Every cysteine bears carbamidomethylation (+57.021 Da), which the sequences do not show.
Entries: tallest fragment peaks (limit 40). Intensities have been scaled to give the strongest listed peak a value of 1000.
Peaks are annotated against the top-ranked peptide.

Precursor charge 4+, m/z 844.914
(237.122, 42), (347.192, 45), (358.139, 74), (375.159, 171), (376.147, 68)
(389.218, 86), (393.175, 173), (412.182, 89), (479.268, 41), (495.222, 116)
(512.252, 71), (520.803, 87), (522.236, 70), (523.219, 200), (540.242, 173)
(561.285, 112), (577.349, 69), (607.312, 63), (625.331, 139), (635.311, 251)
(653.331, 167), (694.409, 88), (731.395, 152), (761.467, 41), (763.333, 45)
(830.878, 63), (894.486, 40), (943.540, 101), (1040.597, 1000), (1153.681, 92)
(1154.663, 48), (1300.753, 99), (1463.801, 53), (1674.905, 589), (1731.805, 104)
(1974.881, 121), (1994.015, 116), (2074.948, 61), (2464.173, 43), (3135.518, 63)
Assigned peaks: none
Best candidate: no reliable match
Precursor neutral mass: 3375.627 Da

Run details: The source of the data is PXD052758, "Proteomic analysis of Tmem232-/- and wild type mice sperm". The biological material was derived from Mus musculus. Sample details: material: sperm from caudal epididymis; time: 8 weeks old; multiplexed genotypes: Tmem232 knockout and wild type. The digest was prepared with trypsin. Acquired on timsTOF Pro. Multiply charged fragments may be listed at their singly charged m/z, since the data were charge-deconvoluted.